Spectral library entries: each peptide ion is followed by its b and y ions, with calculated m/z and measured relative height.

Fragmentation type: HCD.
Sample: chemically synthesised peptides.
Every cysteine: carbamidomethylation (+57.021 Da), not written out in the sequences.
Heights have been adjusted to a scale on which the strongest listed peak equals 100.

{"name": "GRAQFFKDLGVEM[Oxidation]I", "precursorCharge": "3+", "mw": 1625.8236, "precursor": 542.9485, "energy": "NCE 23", "data": [[950.484,1,"b8+"],[920.476,2,"y8+"],[835.457,3,"b7+"],[748.372,73,"b13++"],[707.362,19,"b6+"],[674.854,100,"b12++"],[610.333,78,"b11++"],[564.270,2,"y5+"],[560.799,19,"b10++"],[560.294,10,"b5+"],[532.288,13,"b9++"],[475.746,5,"b8++"],[418.232,2,"b7++"],[413.226,8,"b4+"],[408.180,10,"y3+"],[354.185,2,"b6++"],[279.137,42,"y2+"],[214.130,2,"b2+"],[132.102,31,"y1+"]]}

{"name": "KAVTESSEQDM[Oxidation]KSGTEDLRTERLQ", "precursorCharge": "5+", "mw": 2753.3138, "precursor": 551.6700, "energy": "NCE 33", "data": [[897.936,4,"y15++"],[840.423,4,"y14++"],[766.905,12,"y13++"],[742.682,8,"y19+++"],[737.346,6,"b20+++"],[713.671,14,"y18+++"],[703.362,34,"b7+"],[702.857,40,"y12++"],[684.660,7,"y17+++"],[659.341,19,"y11++"],[646.352,6,"y5+"],[641.646,6,"y16+++"],[630.831,5,"y10++"],[616.330,10,"b6+"],[598.960,4,"y15+++"],[580.307,6,"y9++"],[560.618,8,"y14+++"],[529.298,17,"b5+"],[515.786,11,"y8++"],[458.272,100,"y7++"],[416.262,2,"y3+"],[400.255,12,"b4+"],[299.208,10,"b3+"],[200.139,3,"b2+"],[147.076,33,"y1+"]]}

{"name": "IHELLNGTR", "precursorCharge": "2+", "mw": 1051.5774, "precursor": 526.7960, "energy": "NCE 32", "data": [[939.501,4,"y8+"],[802.442,92,"y7+"],[673.399,34,"y6+"],[606.361,1,"b5+"],[560.315,15,"y5+"],[493.277,5,"b4+"],[470.254,100,"y8++"],[447.231,7,"y4+"],[380.193,20,"b3+"],[333.188,2,"y3+"],[251.150,45,"b2+"],[175.119,3,"y1+"]]}

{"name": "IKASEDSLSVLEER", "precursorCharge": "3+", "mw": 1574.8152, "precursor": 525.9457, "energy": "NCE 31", "data": [[1030.542,5,"b10+"],[931.473,11,"b9+"],[844.441,10,"b8+"],[732.389,80,"y6+"],[731.357,28,"b7+"],[645.357,41,"y5+"],[644.325,6,"b6+"],[546.288,100,"y4+"],[529.298,1,"b5+"],[466.240,5,"b9++"],[433.204,40,"y3+"],[366.182,2,"b7++"],[323.182,2,"y5++"],[304.162,28,"y2+"],[273.648,9,"y4++"],[242.186,4,"b2+"],[175.119,13,"y1+"]]}

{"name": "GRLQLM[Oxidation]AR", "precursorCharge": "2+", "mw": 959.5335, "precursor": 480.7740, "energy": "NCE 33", "data": [[747.418,57,"y6+"],[715.392,43,"b6+"],[634.334,43,"y5+"],[568.357,64,"b5+"],[506.276,36,"y4+"],[455.272,64,"b4+"],[327.214,14,"b3+"],[246.156,36,"y2+"],[214.130,50,"b2+"],[175.119,100,"y1+"]]}

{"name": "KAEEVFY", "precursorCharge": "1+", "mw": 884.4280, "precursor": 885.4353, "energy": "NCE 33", "data": [[704.361,64,"b6+"],[557.293,100,"b5+"],[458.225,49,"b4+"],[329.182,28,"b3+"],[200.139,21,"b2+"]]}